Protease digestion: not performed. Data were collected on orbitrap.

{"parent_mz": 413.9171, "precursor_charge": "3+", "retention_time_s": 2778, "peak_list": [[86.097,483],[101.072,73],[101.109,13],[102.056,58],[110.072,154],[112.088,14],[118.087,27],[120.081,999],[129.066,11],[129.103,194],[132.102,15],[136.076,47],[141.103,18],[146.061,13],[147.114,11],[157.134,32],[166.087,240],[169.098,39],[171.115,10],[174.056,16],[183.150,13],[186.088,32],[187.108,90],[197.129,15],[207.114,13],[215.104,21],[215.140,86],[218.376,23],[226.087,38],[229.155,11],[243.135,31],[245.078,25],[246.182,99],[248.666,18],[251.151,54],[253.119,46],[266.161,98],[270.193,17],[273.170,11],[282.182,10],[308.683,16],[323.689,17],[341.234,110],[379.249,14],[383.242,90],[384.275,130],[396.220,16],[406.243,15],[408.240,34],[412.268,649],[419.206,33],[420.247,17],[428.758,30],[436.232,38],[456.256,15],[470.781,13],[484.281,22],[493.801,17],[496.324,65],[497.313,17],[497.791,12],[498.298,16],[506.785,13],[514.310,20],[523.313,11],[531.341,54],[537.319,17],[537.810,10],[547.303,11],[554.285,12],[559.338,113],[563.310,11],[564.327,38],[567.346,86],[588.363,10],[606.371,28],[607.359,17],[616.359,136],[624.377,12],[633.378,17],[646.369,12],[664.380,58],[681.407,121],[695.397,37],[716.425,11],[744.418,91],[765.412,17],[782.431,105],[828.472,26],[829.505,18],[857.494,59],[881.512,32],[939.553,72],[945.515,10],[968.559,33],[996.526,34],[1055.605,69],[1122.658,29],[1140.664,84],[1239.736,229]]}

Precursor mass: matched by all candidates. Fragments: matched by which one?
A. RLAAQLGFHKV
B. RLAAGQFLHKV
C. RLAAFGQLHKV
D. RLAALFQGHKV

C fits best. Matches among the b and y ions: 10 for A, 13 for B, 15 for C and 10 for D.

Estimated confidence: 99%
Peak annotations: 118.087 -> y1+, 246.182 -> y2+, 383.242 -> y3+, 496.324 -> y4+, 248.666 -> y4++, 681.407 -> y6+, 828.472 -> y7+, 270.193 -> b2+, 341.234 -> b3+, 412.268 -> b4+, 559.338 -> b5+, 616.359 -> b6+, 308.683 -> b6++, 744.418 -> b7+, 1122.658 -> b10+, 229.155 -> y2-NH3+, 607.359 -> y5-NH3+, 664.380 -> y6-NH3+, 420.247 -> b8-H2O++, 384.275 -> a4+, 531.341 -> a5+, 588.363 -> a6+, 716.425 -> a7+, 408.240 -> parent-NH3+++, 1239.736 -> parent+, 186.088 -> internal GQ, 251.151 -> internal LH, 266.161 -> internal HK, 379.249 -> internal LHK, 436.232 -> internal GQLH, 86.097 -> imm L/I, 101.072 -> imm Q, 101.109 -> imm K, 110.072 -> imm H, 112.088 -> imm R-NH3, 120.081 -> imm F